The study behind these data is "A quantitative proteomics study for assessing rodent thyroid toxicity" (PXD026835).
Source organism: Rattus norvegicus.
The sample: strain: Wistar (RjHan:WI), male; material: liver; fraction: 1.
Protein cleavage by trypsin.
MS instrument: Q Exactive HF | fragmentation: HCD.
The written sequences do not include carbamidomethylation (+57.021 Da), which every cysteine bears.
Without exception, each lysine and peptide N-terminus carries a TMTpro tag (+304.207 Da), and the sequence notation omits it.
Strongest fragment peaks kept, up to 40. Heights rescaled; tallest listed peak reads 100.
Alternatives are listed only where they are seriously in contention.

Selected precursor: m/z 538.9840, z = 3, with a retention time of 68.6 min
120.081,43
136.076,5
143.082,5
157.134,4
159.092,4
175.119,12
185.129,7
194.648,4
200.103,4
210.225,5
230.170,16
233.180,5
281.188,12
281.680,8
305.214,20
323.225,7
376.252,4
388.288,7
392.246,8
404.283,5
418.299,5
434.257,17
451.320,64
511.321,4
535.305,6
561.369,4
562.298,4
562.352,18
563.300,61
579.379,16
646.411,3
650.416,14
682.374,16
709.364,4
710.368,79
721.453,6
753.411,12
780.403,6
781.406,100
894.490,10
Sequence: EEFALAAQK
Est. probability: 0.99
PTMs: only the fixed ones | Calculated monoisotopic mass: 1613.9274 Da | Species: Rattus norvegicus | Order taken from the database: none
Fragment annotation: {"120.081": "immonium F", "143.082": "internal-AA", "157.134": "internal-AL-28", "185.129": "internal-AL", "200.103": "internal-AQ", "281.680": "y2-17^2", "305.214": "cleaved tag", "434.257": "b1", "451.320": "y1", "535.305": "a2", "561.369": "y2-18", "562.352": "y2-17", "563.300": "b2", "579.379": "y2", "650.416": "y3", "682.374": "a3", "710.368": "b3", "721.453": "y4", "753.411": "a4", "781.406": "b4", "894.490": "b5"}